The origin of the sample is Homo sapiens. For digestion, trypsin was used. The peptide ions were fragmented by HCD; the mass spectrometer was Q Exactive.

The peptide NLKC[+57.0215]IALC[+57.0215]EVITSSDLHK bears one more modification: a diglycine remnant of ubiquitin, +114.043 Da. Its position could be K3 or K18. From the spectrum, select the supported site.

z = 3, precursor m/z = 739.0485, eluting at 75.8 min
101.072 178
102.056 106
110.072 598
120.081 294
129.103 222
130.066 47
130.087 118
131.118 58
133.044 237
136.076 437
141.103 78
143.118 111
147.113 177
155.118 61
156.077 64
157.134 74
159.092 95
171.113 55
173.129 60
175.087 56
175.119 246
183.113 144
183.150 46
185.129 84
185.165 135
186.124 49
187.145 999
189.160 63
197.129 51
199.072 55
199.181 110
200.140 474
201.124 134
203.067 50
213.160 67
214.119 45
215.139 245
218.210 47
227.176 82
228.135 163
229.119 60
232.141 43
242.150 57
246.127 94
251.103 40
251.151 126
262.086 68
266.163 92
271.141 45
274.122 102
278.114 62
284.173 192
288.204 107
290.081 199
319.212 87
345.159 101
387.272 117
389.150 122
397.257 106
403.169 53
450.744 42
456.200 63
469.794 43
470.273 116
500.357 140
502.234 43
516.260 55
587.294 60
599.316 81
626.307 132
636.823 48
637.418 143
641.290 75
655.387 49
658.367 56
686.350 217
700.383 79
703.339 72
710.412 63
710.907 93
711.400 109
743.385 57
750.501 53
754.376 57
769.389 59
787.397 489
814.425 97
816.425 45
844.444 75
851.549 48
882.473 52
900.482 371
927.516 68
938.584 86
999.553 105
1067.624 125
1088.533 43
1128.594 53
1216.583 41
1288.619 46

Localization to K3 is in line with y_6 at 686.350, y_7 at 787.397 and y_8 at 900.482; localization to K18 is not. The site is K3, and the peptide is written NLK[+114.0429]C[+57.0215]IALC[+57.0215]EVITSSDLHK.

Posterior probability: 0.99
Peak assignments:
  147.113 y_1
  284.173 y_2
  397.257 y_3
  599.316 y_5
  686.350 y_6
  787.397 y_7
  900.482 y_8
  450.744 y_8 2+
  999.553 y_9
  1128.594 y_10
  1288.619 y_11
  228.135 b_2
  470.273 b_3
  743.385 b_5
  814.425 b_6
  927.516 b_7
  1216.583 b_9
  129.103 y_1-H2O
  130.087 y_1-NH3
  266.163 y_2-H2O
  769.389 y_7-H2O
  882.473 y_8-H2O
  200.140 a_2
  345.159 C[+57.0215]IA internal
  389.150 C[+57.0215]EV internal
  403.169 LC[+57.0215]E internal
  502.234 LC[+57.0215]EV internal
  516.260 LK[+114.0429]C[+57.0215] internal
  102.056 imm. E
  110.072 imm. H
  133.044 imm. C(cam)